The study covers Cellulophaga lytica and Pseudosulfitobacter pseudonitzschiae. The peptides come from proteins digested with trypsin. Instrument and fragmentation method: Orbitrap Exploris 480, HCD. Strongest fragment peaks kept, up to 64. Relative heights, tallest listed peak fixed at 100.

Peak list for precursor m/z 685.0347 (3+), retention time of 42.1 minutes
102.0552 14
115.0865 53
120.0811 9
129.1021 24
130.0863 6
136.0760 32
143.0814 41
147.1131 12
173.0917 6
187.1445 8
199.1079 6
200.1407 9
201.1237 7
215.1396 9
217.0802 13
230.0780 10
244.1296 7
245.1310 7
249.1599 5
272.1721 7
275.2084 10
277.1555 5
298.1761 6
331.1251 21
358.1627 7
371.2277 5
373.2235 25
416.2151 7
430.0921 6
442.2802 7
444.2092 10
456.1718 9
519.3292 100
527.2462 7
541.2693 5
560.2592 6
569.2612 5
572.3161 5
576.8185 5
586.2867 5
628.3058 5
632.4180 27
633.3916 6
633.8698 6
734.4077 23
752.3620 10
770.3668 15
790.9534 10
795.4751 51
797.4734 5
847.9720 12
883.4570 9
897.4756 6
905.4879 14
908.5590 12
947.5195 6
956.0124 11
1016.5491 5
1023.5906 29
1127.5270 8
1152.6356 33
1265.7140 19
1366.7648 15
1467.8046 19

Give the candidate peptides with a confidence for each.
1) AATDNLTTLEDIYLPFKK, 99%

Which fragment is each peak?
102.0552: immonium E | 115.0865: a2 | 120.0811: immonium F | 129.1021: y1-H2O | 130.0863: y1-NH3 | 136.0760: immonium Y | 143.0814: b2 | 147.1131: y1 | 173.0917: AT internal | 187.1445: LT-CO internal | 215.1396: LT internal | 217.0802: TD internal | 230.0780: DN internal | 244.1296: b3 | 245.1310: PF internal | 249.1599: IY-CO internal | 275.2084: y2 | 277.1555: IY internal | 331.1251: TDN internal | 358.1627: LED internal | 373.2235: PFK internal | 444.2092: TDNL internal | 456.1718: b5-NH3 | 519.3292: y4 | 569.2612: b6-NH3 | 576.8185: y9²⁺ | 586.2867: b6 | 632.4180: y5 | 734.4077: y12²⁺ | 770.3668: b8-H2O | 790.9534: y13²⁺ | 795.4751: y6 | 847.9720: y14²⁺ | 883.4570: b9-H2O | 905.4879: y15²⁺ | 908.5590: y7 | 956.0124: y16²⁺ | 1023.5906: y8 | 1127.5270: b11-H2O | 1152.6356: y9 | 1265.7140: y10 | 1366.7648: y11 | 1467.8046: y12

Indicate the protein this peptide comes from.
Tex-like protein (Celly_1727, F0RBC9, Cellulophaga lytica), residues 87 to 104.

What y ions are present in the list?
y1, y2, y4, y5, y6, y7, y8, y9, y10, y11, y12, y13, y14, y15 and y16.

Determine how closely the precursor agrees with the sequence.
From the calculated m/z, 685.0333, an error of +2.1 ppm follows.